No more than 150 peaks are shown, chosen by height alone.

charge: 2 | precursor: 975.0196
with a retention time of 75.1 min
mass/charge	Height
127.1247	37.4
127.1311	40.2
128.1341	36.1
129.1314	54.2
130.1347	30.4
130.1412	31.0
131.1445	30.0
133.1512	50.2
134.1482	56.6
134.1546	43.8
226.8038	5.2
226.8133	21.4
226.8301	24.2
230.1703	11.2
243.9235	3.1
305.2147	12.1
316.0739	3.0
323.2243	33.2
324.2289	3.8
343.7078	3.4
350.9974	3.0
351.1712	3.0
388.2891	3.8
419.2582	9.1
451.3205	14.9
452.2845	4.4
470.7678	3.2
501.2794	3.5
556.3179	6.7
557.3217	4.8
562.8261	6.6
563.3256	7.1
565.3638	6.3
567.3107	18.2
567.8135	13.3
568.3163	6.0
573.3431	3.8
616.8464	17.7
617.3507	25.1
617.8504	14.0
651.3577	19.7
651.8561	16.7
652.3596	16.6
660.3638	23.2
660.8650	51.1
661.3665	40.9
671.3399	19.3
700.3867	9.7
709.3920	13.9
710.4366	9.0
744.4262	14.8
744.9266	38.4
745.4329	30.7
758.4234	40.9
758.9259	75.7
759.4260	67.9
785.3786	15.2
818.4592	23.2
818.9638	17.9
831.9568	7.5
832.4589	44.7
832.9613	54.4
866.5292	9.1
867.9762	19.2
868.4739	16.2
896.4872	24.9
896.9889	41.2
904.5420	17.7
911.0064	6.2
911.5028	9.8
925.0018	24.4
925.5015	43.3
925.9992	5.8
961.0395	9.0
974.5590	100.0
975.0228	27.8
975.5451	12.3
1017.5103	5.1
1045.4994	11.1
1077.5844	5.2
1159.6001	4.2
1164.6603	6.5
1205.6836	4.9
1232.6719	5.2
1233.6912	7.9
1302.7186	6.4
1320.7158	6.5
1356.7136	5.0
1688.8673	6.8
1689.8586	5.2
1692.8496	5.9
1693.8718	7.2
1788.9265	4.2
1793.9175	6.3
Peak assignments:
451.3205 → y1 +K(+304.21)
565.3638 → y2 +N
904.5420 → y5 +PEI
1164.6603 → y7 +PY
452.2845 → b1 +(+304.21)-F
567.3107 → b2 +D
785.3786 → b4 +MS
1045.4994 → b6 +PY
1233.6912 → y8-H2O
617.3507 → y8-H2O(2+)
1017.5103 → a6
975.0228 → prec(2+)
305.2147 → cleaved tag
127.1247 → tag reporter
127.1311 → tag reporter
128.1341 → tag reporter
129.1314 → tag reporter
130.1347 → tag reporter
130.1412 → tag reporter
131.1445 → tag reporter
133.1512 → tag reporter
134.1482 → tag reporter
134.1546 → tag reporter
568.3163 → b2 isotope
617.8504 → y8-H2O(2+) isotope
Match: (+304.21)-FDMSPYPEINK(+304.21)
Estimated probability: 0.90
Modified residues: a TMTpro tag on the N-terminus and a TMTpro tag on K11 | Monoisotopic mass: 1948.0261 Da | Share of listed intensity explained: 33% | Backbone bonds with an ion: 6 of 10 | Protein's organism: Bdellovibrio bacteriovorus

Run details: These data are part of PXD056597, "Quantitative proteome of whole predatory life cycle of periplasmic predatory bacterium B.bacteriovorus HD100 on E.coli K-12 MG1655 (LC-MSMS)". Sample origin: Bdellovibrio bacteriovorus HD100. Digestion: trypsin. Instrument | Orbitrap Fusion Lumos.